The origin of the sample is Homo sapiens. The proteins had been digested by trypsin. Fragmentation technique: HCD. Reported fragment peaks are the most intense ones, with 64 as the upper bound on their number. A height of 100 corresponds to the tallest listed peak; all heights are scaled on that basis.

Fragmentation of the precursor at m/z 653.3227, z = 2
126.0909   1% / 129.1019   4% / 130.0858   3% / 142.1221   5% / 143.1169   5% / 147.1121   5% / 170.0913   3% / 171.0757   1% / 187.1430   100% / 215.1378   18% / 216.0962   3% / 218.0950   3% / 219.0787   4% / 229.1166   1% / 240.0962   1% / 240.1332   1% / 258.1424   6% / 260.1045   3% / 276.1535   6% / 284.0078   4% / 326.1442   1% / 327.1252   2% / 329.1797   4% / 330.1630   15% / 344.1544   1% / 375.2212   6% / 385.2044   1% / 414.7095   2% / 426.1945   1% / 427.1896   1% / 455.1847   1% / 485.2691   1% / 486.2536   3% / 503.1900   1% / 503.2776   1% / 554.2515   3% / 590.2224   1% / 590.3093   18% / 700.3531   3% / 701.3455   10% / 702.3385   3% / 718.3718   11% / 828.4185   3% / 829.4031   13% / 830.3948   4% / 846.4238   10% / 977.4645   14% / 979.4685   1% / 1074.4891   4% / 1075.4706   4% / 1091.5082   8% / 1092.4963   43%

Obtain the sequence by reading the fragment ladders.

Precursor neutral mass is 1304.631 Da (m/z 653.3227, charge state 2+).

y ladder, starting at 19.018 for water plus a proton, read from the C-terminus:
y1 147.1121: +128.0943 = K
y2 276.1535: +129.0414 = E
y3 375.2212: +99.0677 = V
y4 503.2776: +128.0564 = Q
y5 590.3093: +87.0317 = S
y6 718.3718: +128.0625 = Q
y7 846.4238: +128.0520 = Q
y8 977.4645: +131.0407 = M
y9 1091.5082: +114.0437 = N
Mass difference, last y ion to MH+: 214.13 = possibly L/I + T

b series, reading in from the N-terminus, initial value a proton (1.007):
b2 215.1378: +214.1305 = possibly L/I + T
b3 329.1797: +114.0419 = N

Sequence with mass gaps: [gap 214.1305]NMQQSQVEK.

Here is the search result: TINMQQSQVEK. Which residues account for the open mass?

The gap of 214.1305 is TI, calculated 214.132.
Its calculated mass is 1304.639 Da, and the precursor gives 1304.631.

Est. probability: 99%
Fragment matches:
y(1) +K 147.11
y(2) +E 276.15
y(3) +V 375.22
y(4) +Q 503.28
y(5) +S 590.31
y(6) +Q 718.37
y(7) +Q 846.42
y(8) +M 977.46
y(9) +N 1091.51
b(2) +TI 215.14
b(3) +N 329.18
y(1)-H2O 129.10
y(1)-NH3 130.09
y(2)-H2O 258.14
y(4)-H2O 485.27
y(4)-NH3 486.25
y(6)-H2O 700.35
y(6)-NH3 701.35
y(7)-H2O 828.42
y(7)-NH3 829.40
y(7)-H2O++ 414.71
y(9)-NH3 1074.49
a(2) 187.14
internal-QS 216.10
internal-VE 229.12
internal-MQ 260.10
internal-QQS-H2O 326.14
internal-QQS 344.15